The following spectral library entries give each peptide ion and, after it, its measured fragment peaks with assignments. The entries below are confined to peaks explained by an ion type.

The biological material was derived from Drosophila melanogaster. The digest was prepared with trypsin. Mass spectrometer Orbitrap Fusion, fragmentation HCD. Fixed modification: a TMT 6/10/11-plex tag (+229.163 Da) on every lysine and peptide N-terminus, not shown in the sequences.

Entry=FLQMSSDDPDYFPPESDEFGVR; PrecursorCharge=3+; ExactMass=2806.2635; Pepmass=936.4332
#Mass  intensity  label
120.081  0.27  imm(F)
136.076  1.00  imm(Y)
175.119  0.23  y1
185.092  0.07  int. DP-CO
199.108  0.11  int. PE-CO
213.087  0.35  int. DP
227.103  0.11  int. PE
230.170  0.64  intact tag
324.155  0.07  int. PPE
328.114  0.07  int. DDP
331.209  0.06  y3
349.243  0.08  a1
376.150  0.08  int. PDY
377.238  0.34  b1
462.327  0.06  a2
478.277  0.18  y4
490.322  0.41  b2
509.235  0.17  y9-H2O^2
518.240  0.15  y9^2
526.214  0.07  int. PPESD
557.762  0.19  y10-H2O^2
566.767  0.30  y10^2
590.386  0.11  a3
607.320  0.28  y5
618.381  0.89  b3
721.427  0.08  a4
749.422  0.52  b4
791.368  0.22  y7-H2O
809.379  0.28  y7
836.454  0.29  b5
920.411  0.18  y8-H2O
923.485  0.08  b6
938.422  0.20  y8
1017.463  0.45  y9-H2O
1035.474  0.55  y9
1038.514  0.23  b7
1114.516  0.74  y10-H2O
1132.526  0.86  y10
1135.529  0.29  b8-H2O
1153.539  0.53  b8
1261.585  0.09  y11-H2O
1279.597  0.11  y11
1347.608  0.47  b10-H2O
1365.619  0.27  b10
//
ID confidence: very strong, 99%

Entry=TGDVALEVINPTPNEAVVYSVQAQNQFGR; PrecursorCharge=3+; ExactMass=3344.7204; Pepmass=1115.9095
#Mass  intensity  label
171.113  0.05  int. VA
175.119  0.05  y1
199.108  0.03  int. PT
212.103  0.20  int. NP
228.134  0.04  int. IN
230.170  0.11  intact tag
232.140  0.05  y2
243.109  0.03  int. QN
243.134  0.04  int. LE
244.093  0.03  int. NE
297.119  0.03  int. NEA-H2O
313.150  0.05  int. NPT
315.130  0.05  int. NEA
331.218  0.03  b1
341.145  0.22  int. PNE
362.182  0.02  y3-NH3
379.209  0.06  y3
412.182  0.24  int. PNEA
503.266  0.34  b3
507.267  0.04  y4
511.251  0.13  int. PNEAV
539.246  0.04  int. PTPNE
602.335  0.22  b4
604.284  0.04  y5-NH3
610.283  0.03  int. PTPNEA
610.318  0.03  int. PNEAVV
621.310  0.09  y5
645.377  0.04  a5
673.372  0.54  b5
749.369  0.07  y6
758.461  0.06  a6
786.456  0.38  b6
820.406  0.17  y7
887.504  0.10  a7
915.498  1.00  b7
931.438  0.04  y8-NH3
948.465  0.19  y8
986.572  0.05  a8
1014.566  0.59  b8
1047.532  0.11  y9
1099.656  0.03  a9
1127.650  0.29  b9
1134.564  0.25  y10
1213.699  0.03  a10
1241.693  0.27  b10
1297.627  0.33  y11
1396.696  0.24  y12
1439.793  0.05  b12
1495.764  0.08  y13
1566.801  0.06  y14
1906.937  0.10  y17
//
ID confidence: very strong, 99%

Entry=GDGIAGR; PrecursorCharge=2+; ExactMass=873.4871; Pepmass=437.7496
#Mass  intensity  label
158.092  0.28  y1-NH3
175.119  0.56  y1
215.113  0.11  y2-NH3
230.170  1.00  intact tag
286.150  0.13  y3-NH3
287.191  0.08  b1
402.217  0.36  b2
459.239  0.32  b3
473.282  0.51  y5
544.327  0.24  a4
572.323  0.27  b4
588.309  0.08  y6
643.360  0.07  b5
//
ID confidence: very strong, 99%

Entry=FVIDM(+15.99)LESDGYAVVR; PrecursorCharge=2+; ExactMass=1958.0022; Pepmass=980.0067
#Mass  intensity  label
136.075  0.10  imm(Y)
158.092  0.03  y1-NH3
175.119  0.25  y1
230.169  0.59  intact tag
257.160  0.07  y2-NH3
274.186  0.05  y2
292.128  0.05  int. GYA
349.242  0.27  a1
356.228  0.04  y3-NH3
373.254  0.03  y3
377.237  0.57  b1
391.196  0.04  int. GYAV
444.291  0.04  y4
448.310  0.17  a2
476.305  0.48  b2
561.394  0.10  a3
589.389  0.19  b3
664.376  1.00  y6
676.421  0.11  a4
704.416  0.54  b4
762.375  0.02  y7-NH3
779.402  0.05  y7
787.453  0.13  b5-CH4SO
851.451  0.06  b5
866.434  0.16  y8
900.537  0.08  b6-CH4SO
948.006  0.65  precursor-CH4SO^2
964.535  0.03  b6
995.477  0.08  y9
1029.579  0.11  b7-CH4SO
1093.578  0.03  b7
1108.560  0.10  y10
1191.596  0.40  y11-CH4SO
1231.637  0.11  b9-CH4SO
1288.660  0.09  b10-CH4SO
1306.623  0.20  y12-CH4SO
1419.707  0.15  y13-CH4SO
1451.725  0.04  b11-CH4SO
1518.774  0.13  y14-CH4SO
1522.758  0.03  b12-CH4SO
//
ID confidence: very strong, 99%

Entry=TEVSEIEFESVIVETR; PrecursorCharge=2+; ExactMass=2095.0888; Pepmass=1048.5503
#Mass  intensity  label
120.081  0.13  imm(F)
158.092  0.10  y1-NH3
175.119  0.35  y1
230.170  1.00  intact tag
249.122  0.04  int. EF-CO
259.139  0.09  y2-NH3
276.166  0.58  y2
277.117  0.08  int. EF
303.222  0.11  a1
331.217  0.24  b1
405.208  0.08  y3
432.264  0.23  a2
460.259  0.77  b2
504.276  0.10  y4
531.332  0.10  a3
559.327  0.29  b3
617.359  0.04  y5
618.364  0.10  a4
646.360  0.16  b4
716.430  0.05  y6
747.408  0.09  a5
775.401  0.48  b5
803.459  0.20  y7
888.484  0.25  b6
932.502  0.04  y8
999.517  0.03  b7-H2O
1017.527  0.59  b7
1039.544  0.13  precursor-H2O^2
1079.571  0.20  y9
1164.595  0.09  b8
1208.615  0.16  y10
1293.637  0.10  b9
1321.694  0.27  y11
1362.657  0.11  b10-H2O
1380.665  0.10  b10
1450.734  0.09  y12
1461.724  0.10  b11-H2O
1537.765  0.21  y13
1538.777  0.22  y13+i
1636.838  0.12  y14
1765.870  0.04  y15
//
ID confidence: very strong, 99%

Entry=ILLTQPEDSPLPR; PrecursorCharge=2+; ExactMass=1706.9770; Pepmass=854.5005
#Mass  intensity  label
175.119  0.06  y1
230.170  0.74  intact tag
255.144  0.26  y2-NH3
272.171  0.12  y2
315.258  0.29  a1
342.128  0.06  int. PED
343.253  0.48  b1
428.342  0.06  a2
429.160  0.05  int. PEDS
456.337  0.42  b2
482.307  0.12  y4
526.213  0.03  int. PEDSP
541.426  0.04  a3
551.329  0.03  y5-H2O
552.312  0.03  y5-NH3
569.339  1.00  y5
569.421  0.29  b3
639.297  0.05  int. PEDSPL
652.458  0.07  b4-H2O
670.468  0.18  b4
684.366  0.09  y6
770.533  0.06  a5
780.516  0.10  b5-H2O
798.527  0.27  b5
845.492  0.03  precursor-H2O^2
893.431  0.03  y8-NH3
910.461  0.28  y8
1021.493  0.05  y9-NH3
1038.517  0.06  y9
1139.566  0.21  y10
1139.647  0.12  b8
1226.680  0.05  b9
1252.650  0.16  y11
1365.733  0.24  y12
//
ID confidence: strong, 90%